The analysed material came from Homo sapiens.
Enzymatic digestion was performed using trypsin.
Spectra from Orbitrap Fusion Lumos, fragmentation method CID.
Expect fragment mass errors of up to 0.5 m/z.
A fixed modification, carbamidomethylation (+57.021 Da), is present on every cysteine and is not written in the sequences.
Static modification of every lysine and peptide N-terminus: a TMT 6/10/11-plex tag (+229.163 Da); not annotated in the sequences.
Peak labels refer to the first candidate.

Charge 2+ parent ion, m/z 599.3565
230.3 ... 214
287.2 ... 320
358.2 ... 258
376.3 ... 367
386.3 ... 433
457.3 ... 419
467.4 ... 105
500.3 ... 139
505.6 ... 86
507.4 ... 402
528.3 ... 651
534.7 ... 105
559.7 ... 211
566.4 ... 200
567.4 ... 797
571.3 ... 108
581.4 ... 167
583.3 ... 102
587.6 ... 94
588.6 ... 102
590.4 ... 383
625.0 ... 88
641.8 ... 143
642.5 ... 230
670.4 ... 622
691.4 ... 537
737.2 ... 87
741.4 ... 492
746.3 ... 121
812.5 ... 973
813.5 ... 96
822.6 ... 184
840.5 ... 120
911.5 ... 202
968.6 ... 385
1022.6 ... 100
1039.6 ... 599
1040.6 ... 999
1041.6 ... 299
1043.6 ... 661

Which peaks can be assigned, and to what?
376.3  y1 +K
507.4  y2 +M
670.4  y3 +Y
741.4  y4 +A
812.5  y5 +A
911.5  y6 +V
287.2  b1 +G
386.3  b2 +V
457.3  b3 +A
528.3  b4 +A
691.4  b5 +Y
822.6  b6 +M
358.2  a2 or y1-H2O
590.4  precursor-H2O^2+
813.5  y5 iso1

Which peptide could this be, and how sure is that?
GVAAYMK
Posterior probability: 0.99

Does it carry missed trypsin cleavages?
Missed cleavages: none.

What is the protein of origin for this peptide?
DNA polymerase delta catalytic subunit (POLD1, P28340), residues 932 to 938.